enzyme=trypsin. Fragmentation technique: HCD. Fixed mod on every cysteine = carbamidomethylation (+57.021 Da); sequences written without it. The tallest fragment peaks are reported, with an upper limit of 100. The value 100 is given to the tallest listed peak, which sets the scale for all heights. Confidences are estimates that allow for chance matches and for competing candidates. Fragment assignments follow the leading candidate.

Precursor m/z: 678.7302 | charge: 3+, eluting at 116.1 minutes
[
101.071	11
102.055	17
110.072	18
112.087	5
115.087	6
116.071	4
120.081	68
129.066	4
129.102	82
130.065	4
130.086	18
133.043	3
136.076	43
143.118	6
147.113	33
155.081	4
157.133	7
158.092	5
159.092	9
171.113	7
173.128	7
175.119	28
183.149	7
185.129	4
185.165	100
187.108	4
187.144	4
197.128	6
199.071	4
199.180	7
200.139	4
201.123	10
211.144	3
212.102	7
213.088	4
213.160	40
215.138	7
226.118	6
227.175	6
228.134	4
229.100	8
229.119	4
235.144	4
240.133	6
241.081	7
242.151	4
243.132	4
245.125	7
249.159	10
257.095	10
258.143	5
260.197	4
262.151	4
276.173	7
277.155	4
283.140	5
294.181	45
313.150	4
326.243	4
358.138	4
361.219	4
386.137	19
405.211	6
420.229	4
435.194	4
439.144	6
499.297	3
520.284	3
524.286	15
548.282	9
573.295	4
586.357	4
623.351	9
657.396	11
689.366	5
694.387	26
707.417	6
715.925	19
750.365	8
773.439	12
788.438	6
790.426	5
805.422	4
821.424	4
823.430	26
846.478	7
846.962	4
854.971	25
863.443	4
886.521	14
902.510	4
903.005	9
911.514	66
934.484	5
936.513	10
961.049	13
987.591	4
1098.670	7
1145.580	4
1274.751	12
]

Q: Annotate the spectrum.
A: y1+ (175.119); y2+ (262.151); y3+ (361.219); y4+ (524.286); y5+ (623.351); y6+ (694.387); y7+ (823.430); y8+ (936.513); y11+ (1274.751); y12++ (715.925); y13++ (773.439); y14++ (854.971); y15++ (911.514); y16++ (961.049); b2+ (213.160); b3+ (326.243); b9+ (1098.670); y1-NH3+ (158.092); y2-NH3+ (245.125); y7-H2O+ (805.422); y12-NH3++ (707.417); y15-H2O++ (902.510); y15-NH3++ (903.005); a2+ (185.165); internal-AV-CO (143.118); internal-AV (171.113); internal-PL-CO (183.149); internal-VS (187.108); internal-PL (211.144); internal-IE-CO (215.138); internal-IE (243.132); internal-LY-CO (249.159); internal-LY (277.155); internal-LYDR (548.282); Imm-E (102.055); Imm-R-NH3 (112.087); Imm-Y (136.076)

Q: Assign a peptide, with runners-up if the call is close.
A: LVLYDRPLKIEAVYVSR
Probability correct: 0.99

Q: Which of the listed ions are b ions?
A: b2, b3 and b9.

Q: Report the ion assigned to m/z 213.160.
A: m/z 213.160 is b2+: the first 2 residues (LV), charge 1+.